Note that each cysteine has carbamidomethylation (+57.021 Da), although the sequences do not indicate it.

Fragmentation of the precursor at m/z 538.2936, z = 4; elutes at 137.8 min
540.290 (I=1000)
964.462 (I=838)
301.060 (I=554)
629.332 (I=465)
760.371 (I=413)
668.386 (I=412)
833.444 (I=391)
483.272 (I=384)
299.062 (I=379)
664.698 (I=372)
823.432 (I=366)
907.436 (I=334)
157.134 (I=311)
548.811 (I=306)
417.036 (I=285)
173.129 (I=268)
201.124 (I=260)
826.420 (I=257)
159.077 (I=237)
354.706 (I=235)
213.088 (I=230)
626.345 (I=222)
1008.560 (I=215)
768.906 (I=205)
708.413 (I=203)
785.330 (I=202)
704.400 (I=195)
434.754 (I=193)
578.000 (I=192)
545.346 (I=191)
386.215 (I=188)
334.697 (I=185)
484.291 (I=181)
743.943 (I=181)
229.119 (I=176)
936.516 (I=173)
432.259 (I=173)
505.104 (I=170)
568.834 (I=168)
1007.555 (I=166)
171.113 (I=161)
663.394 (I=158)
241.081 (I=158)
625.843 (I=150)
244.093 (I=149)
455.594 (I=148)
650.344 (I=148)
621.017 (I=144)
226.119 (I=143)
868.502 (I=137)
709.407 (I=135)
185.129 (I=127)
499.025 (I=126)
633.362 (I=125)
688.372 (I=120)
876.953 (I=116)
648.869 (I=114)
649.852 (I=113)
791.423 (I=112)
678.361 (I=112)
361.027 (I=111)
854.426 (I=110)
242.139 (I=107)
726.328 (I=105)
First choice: SAMEHGLKTVEVTVKGPGPGR
Estimated confidence: 0.90
Lower-ranked matches: none close
Modifications: none
Mass error: +6.5 ppm
Bond coverage: 13 of 20
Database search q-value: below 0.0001
Taxon: Staphylococcus aureus
Stretches of unproven order: H5-L7, T9-V10, T13-V14, G18-R21
Assigned peaks:
540.290 (I=1000) "y6"
964.462 (I=838) "unassigned"
301.060 (I=554) "unassigned"
629.332 (I=465) "unassigned"
760.371 (I=413) "unassigned"
668.386 (I=412) "y7"
833.444 (I=391) "unassigned"
483.272 (I=384) "y5"
299.062 (I=379) "unassigned"
664.698 (I=372) "y19+++"
823.432 (I=366) "unassigned"
907.436 (I=334) "unassigned"
157.134 (I=311) "unassigned"
548.811 (I=306) "y11++"
417.036 (I=285) "unassigned"
173.129 (I=268) "unassigned"
201.124 (I=260) "unassigned"
826.420 (I=257) "unassigned"
159.077 (I=237) "b2"
354.706 (I=235) "unassigned"
213.088 (I=230) "unassigned"
626.345 (I=222) "unassigned"
1008.560 (I=215) "unassigned"
768.906 (I=205) "unassigned"
708.413 (I=203) "unassigned"
785.330 (I=202) "unassigned"
704.400 (I=195) "y14-NH3++"
434.754 (I=193) "y9++"
578.000 (I=192) "y17+++"
545.346 (I=191) "unassigned"
386.215 (I=188) "y4"
334.697 (I=185) "y7++"
484.291 (I=181) "y10++"
743.943 (I=181) "unassigned"
229.119 (I=176) "unassigned"
936.516 (I=173) "unassigned"
432.259 (I=173) "unassigned"
505.104 (I=170) "unassigned"
568.834 (I=168) "unassigned"
1007.555 (I=166) "unassigned"
171.113 (I=161) "unassigned"
663.394 (I=158) "unassigned"
241.081 (I=158) "unassigned"
625.843 (I=150) "unassigned"
244.093 (I=149) "unassigned"
455.594 (I=148) "unassigned"
650.344 (I=148) "unassigned"
621.017 (I=144) "y18+++"
226.119 (I=143) "unassigned"
868.502 (I=137) "y9"
709.407 (I=135) "unassigned"
185.129 (I=127) "unassigned"
499.025 (I=126) "unassigned"
633.362 (I=125) "unassigned"
688.372 (I=120) "y20+++"
876.953 (I=116) "unassigned"
648.869 (I=114) "y13++"
649.852 (I=113) "unassigned"
791.423 (I=112) "unassigned"
678.361 (I=112) "unassigned"
361.027 (I=111) "unassigned"
854.426 (I=110) "b8"
242.139 (I=107) "y5++"
726.328 (I=105) "b7"

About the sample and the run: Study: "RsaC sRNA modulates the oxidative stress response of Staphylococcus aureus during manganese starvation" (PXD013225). Species: Staphylococcus aureus. Sample conditions: material: cytoplasmic proteins; method: label-free nanoLC-MS/MS. Digestion was done with trypsin.